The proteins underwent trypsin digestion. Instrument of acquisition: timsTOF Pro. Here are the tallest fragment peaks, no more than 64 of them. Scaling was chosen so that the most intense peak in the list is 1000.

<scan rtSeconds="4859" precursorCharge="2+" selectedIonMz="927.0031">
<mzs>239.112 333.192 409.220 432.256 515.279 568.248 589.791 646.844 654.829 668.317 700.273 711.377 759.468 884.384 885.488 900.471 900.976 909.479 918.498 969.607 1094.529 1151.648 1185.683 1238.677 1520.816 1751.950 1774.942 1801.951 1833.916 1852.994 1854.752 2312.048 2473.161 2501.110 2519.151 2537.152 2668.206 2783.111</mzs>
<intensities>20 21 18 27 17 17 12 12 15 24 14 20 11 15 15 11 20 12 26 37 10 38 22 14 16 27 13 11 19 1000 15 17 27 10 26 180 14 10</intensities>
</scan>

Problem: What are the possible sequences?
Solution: THGIC(cam)VSEPLTLIVWK [secure, 99%]

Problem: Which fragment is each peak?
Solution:
m/z 239.112: b2+
m/z 333.192: y2+
m/z 409.220: b4+
m/z 432.256: y3+
m/z 654.829: b12++
m/z 668.317: b6+
m/z 711.377: b13++
m/z 759.468: y6+
m/z 884.384: b8+
m/z 918.498: precursor-NH3++
m/z 969.607: y8+
m/z 1094.529: b10+
m/z 1185.683: y10+
m/z 1520.816: b14+
m/z 1751.950: y15+
m/z 1852.994: precursor+

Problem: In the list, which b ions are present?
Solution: b2, b4, b6, b8, b10, b12, b13 and b14.

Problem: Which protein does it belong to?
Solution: Complement C3 isoform X1 (LOC106564830, A0A1S3L7F1, Salmo salar), residues 805 to 820; number of other genes with the same peptide: 3.